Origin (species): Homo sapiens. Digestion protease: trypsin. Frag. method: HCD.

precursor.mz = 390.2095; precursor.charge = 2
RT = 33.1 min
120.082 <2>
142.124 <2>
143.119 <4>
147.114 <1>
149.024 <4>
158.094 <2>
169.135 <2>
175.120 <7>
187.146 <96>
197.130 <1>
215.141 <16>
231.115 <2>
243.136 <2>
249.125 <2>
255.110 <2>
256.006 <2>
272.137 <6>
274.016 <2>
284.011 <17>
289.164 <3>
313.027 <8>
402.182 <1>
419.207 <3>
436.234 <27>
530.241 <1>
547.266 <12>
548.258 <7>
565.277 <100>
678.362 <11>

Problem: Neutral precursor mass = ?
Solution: 778.404 Da, calculated as (m/z − 1.00728) × 2.

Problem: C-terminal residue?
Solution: Arginine (R).

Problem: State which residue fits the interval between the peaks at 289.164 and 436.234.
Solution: The peaks are 147.070 apart, matching phenylalanine (F) with residue mass 147.068.

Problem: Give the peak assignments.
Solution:
175.120	y1+
289.164	y2+
436.234	y3+
565.277	y4+
678.362	y5+
215.141	b2+
158.094	y1-NH3+
272.137	y2-NH3+
419.207	y3-NH3+
547.266	y4-H2O+
197.130	b2-H2O+
187.146	a2+
243.136	int(LE)
120.082	imm(F)

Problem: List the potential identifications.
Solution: TLEFNR
Est. probability: 99%